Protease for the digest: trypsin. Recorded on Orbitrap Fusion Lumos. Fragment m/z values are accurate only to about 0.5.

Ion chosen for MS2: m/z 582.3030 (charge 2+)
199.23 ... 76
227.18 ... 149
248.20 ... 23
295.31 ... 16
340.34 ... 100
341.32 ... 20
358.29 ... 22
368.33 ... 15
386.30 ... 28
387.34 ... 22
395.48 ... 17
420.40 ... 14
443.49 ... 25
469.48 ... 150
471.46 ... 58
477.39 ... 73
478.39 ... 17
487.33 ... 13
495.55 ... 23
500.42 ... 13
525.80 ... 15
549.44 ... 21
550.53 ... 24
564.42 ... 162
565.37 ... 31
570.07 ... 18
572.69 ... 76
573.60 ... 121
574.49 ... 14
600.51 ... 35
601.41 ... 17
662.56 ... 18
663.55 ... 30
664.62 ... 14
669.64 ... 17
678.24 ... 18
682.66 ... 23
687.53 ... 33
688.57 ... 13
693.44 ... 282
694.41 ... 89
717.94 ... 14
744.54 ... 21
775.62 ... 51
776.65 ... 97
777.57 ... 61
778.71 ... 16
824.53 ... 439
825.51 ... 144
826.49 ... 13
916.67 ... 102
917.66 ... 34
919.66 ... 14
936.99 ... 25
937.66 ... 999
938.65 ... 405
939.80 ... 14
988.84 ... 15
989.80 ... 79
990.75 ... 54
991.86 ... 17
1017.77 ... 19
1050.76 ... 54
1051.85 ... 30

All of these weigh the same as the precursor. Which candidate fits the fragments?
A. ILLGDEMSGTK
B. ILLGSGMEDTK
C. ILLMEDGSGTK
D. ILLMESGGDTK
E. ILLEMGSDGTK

Answer: D (ILLMESGGDTK). Matched b and y ions stand at 10 for A, 10 for B, 14 for C, 18 for D and 14 for E.

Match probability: 99%
Peak annotations: y2 = 248.20 | y4 = 420.40 | y5 = 477.39 | y6 = 564.42 | y7 = 693.44 | y8 = 824.53 | y9 = 937.66 | y9++ = 469.48 | y10 = 1050.76 | b2 = 227.18 | b3 = 340.34 | b4 = 471.46 | b5 = 600.51 | b6 = 687.53 | b7 = 744.54 | b9 = 916.67 | a2 = 199.23 | a4 = 443.49 | precursor-H2O++ = 573.60 | y5 isotope = 478.39 | y6 isotope = 565.37 | b5 isotope = 601.41 | b6 isotope = 688.57 | y7 isotope = 694.41 | y8 isotope = 825.51 | b9 isotope = 917.66 | y9 isotope = 938.65 | y10 isotope = 1051.85